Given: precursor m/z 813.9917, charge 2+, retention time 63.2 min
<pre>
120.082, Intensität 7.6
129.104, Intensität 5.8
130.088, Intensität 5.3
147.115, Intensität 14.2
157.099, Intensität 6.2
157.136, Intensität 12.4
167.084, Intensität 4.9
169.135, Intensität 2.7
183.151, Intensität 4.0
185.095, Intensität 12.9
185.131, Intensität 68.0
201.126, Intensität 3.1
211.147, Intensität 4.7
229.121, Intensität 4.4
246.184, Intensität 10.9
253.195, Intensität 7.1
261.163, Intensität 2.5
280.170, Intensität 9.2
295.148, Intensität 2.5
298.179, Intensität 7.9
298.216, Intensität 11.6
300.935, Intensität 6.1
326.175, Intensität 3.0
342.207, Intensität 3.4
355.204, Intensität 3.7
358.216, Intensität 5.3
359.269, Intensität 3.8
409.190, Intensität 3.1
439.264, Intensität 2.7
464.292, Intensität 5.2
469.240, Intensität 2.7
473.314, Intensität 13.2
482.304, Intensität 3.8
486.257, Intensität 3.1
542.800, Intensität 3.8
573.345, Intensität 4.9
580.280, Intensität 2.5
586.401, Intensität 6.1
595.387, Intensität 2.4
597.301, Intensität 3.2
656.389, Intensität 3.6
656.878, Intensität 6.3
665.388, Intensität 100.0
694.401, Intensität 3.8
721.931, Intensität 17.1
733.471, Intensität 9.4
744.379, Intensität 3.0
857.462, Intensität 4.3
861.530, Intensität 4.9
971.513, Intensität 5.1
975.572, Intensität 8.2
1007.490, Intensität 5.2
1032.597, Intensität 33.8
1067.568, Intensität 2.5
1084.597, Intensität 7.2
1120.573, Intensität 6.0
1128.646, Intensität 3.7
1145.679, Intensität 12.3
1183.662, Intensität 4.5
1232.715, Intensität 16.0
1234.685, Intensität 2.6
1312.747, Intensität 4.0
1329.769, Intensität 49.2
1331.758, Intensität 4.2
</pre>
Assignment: IALPSLGNQFINLVK [99%]
Chemical formula: C76H127N19O20
Intensity explained: 83%
Bonds covered: 13 of 14
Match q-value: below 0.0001
Order taken from the database: I1-A2
Fragment ions:
<pre>
120.082, Intensität 7.6 immonium F
129.104, Intensität 5.8 y1-H2O
130.088, Intensität 5.3 y1-NH3
147.115, Intensität 14.2 y1
157.099, Intensität 6.2 int. PS-CO
157.136, Intensität 12.4 a2
167.084, Intensität 4.9 int. PS-H2O
169.135, Intensität 2.7 ?
183.151, Intensität 4.0 int. LP-CO
185.095, Intensität 12.9 int. PS
185.131, Intensität 68.0 b2
201.126, Intensität 3.1 int. SL
211.147, Intensität 4.7 int. LP
229.121, Intensität 4.4 ?
246.184, Intensität 10.9 y2
253.195, Intensität 7.1 ?
261.163, Intensität 2.5 int. FI
280.170, Intensität 9.2 int. LPS-H2O
295.148, Intensität 2.5 ?
298.179, Intensität 7.9 int. LPS
298.216, Intensität 11.6 b3
300.935, Intensität 6.1 ?
326.175, Intensität 3.0 ?
342.207, Intensität 3.4 ?
355.204, Intensität 3.7 int. PSLG
358.216, Intensität 5.3 ?
359.269, Intensität 3.8 y3
409.190, Intensität 3.1 ?
439.264, Intensität 2.7 ?
464.292, Intensität 5.2 b5-H2O
469.240, Intensität 2.7 ?
473.314, Intensität 13.2 y4
482.304, Intensität 3.8 b5
486.257, Intensität 3.1 ?
542.800, Intensität 3.8 ?
573.345, Intensität 4.9 y10++
580.280, Intensität 2.5 ?
586.401, Intensität 6.1 y5
595.387, Intensität 2.4 b6
597.301, Intensität 3.2 ?
656.389, Intensität 3.6 y12-H2O++
656.878, Intensität 6.3 y12-NH3++
665.388, Intensität 100.0 y12++
694.401, Intensität 3.8 ?
721.931, Intensität 17.1 y13++
733.471, Intensität 9.4 y6
744.379, Intensität 3.0 ?
857.462, Intensität 4.3 ?
861.530, Intensität 4.9 y7
971.513, Intensität 5.1 ?
975.572, Intensität 8.2 y8
1007.490, Intensität 5.2 ?
1032.597, Intensität 33.8 y9
1067.568, Intensität 2.5 ?
1084.597, Intensität 7.2 ?
1120.573, Intensität 6.0 ?
1128.646, Intensität 3.7 y10-NH3
1145.679, Intensität 12.3 y10
1183.662, Intensität 4.5 ?
1232.715, Intensität 16.0 y11
1234.685, Intensität 2.6 ?
1312.747, Intensität 4.0 y12-NH3
1329.769, Intensität 49.2 y12
1331.758, Intensität 4.2 ?
</pre>

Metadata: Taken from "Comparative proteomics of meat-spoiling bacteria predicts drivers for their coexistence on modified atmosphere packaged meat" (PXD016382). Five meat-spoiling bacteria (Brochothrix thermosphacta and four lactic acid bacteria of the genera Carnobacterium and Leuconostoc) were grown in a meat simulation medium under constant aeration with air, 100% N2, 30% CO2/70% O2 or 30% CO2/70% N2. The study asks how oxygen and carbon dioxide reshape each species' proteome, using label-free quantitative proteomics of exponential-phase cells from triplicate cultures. Conditions of this sample: material: bacterial cells; medium: meat simulation medium; time: exponential growth phase. Cleavage enzyme: trypsin. Fragmentation was carried out by HCD, with Q Exactive HF-X as the instrument.